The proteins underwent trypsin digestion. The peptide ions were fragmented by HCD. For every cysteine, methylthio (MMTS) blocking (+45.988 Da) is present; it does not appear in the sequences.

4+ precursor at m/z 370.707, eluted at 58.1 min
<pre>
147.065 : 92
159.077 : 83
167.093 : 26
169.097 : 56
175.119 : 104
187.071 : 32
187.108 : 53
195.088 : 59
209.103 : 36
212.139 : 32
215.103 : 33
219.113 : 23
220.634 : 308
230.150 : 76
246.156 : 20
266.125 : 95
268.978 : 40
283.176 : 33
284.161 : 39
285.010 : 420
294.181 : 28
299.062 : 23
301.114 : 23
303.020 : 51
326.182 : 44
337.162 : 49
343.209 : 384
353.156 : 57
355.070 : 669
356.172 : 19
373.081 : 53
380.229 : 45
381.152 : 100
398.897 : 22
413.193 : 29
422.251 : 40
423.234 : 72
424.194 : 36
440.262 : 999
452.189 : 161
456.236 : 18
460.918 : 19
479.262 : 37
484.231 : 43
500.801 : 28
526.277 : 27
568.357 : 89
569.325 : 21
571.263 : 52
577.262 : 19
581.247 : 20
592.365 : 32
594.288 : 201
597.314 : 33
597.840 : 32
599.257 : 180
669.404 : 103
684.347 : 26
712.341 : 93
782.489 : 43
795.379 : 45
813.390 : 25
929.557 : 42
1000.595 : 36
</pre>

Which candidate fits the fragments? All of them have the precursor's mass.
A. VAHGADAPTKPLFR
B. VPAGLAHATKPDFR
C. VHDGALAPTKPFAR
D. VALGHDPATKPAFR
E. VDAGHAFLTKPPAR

Option E: VDAGHAFLTKPPAR. b and y ions matched to peaks: 3 for A, 3 for B, 5 for C, 2 for D and 16 for E.

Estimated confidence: confident, 99%
Fragment matches:
y1	175.119
y2	246.156
y3	343.209
y4	440.262
y4^2	220.634
y5	568.357
y6	669.404
y7	782.489
y8	929.557
y9	1000.595
y9^2	500.801
y10^2	569.325
y11^2	597.840
y11^3	398.897
y13^3	460.918
b2	215.103
y3-NH3	326.182
y4-H2O	422.251
y4-NH3	423.234
a2	187.108
internal-DA-CO	159.077
internal-GH-CO	167.093
internal-PA	169.097
internal-DA	187.071
internal-GH	195.088
internal-HA	209.103
internal-TK-H2O	212.139
internal-AF	219.113
internal-TK	230.150
internal-AGH	266.125
internal-AGHA	337.162
internal-HAF	356.172
internal-DAGH	381.152
internal-GHAF	413.193